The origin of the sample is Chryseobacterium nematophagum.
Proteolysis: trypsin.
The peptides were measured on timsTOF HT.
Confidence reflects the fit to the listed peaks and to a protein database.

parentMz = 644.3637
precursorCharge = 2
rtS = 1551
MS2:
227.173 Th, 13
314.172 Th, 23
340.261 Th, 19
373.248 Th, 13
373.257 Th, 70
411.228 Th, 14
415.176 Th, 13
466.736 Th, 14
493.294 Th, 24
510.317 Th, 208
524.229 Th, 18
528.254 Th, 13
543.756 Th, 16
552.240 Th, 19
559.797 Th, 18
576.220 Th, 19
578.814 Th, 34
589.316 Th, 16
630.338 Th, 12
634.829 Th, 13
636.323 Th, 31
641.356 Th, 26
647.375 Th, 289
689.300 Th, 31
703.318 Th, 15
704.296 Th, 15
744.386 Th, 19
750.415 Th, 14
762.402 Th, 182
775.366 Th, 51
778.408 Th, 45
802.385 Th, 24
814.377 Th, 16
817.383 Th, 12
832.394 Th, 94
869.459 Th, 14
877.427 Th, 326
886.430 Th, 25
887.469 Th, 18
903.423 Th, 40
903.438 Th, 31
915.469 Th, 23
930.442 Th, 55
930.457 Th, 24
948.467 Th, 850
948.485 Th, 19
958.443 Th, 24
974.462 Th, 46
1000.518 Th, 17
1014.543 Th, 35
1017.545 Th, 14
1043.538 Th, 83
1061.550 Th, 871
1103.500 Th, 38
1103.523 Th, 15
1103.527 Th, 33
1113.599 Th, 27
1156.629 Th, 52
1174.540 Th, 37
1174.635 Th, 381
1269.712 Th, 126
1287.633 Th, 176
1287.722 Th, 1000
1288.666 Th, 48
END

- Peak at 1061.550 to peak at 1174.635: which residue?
  With a residue mass of 113.084, leucine or isoleucine (L/I) matches the gap of 113.085.

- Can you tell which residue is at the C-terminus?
  That is arginine (R).

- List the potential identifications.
  ILIADDHHVVR
Confidence: 99%

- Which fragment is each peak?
  373.257 y3, 510.317 y4, 647.375 y5, 762.402 y6, 877.427 y7, 948.467 y8, 1061.550 y9, 1174.635 y10, 227.173 b2, 340.261 b3, 641.356 b6, 778.408 b7, 915.469 b8, 1014.543 b9, 1113.599 b10, 493.294 y4-NH3, 744.386 y6-H2O, 930.457 y8-H2O, 1043.538 y9-H2O, 1156.629 y10-H2O, 578.814 y10-H2O(2+), 750.415 a7, 887.469 a8, 1287.722 parent

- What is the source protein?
  DNA-binding response regulator (D1632_06150, A0A3M7LAK0), residues 5 to 15; number of other genes with the same peptide: 1.

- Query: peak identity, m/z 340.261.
  At m/z 340.261 the ion is b3, which denotes the first 3 residues (ILI), charge 1+.

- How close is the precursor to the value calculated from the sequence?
  Taking 644.3620 as the calculated m/z, the error equals +2.6 ppm.

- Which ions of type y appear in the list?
  y3, y4, y5, y6, y7, y8, y9 and y10.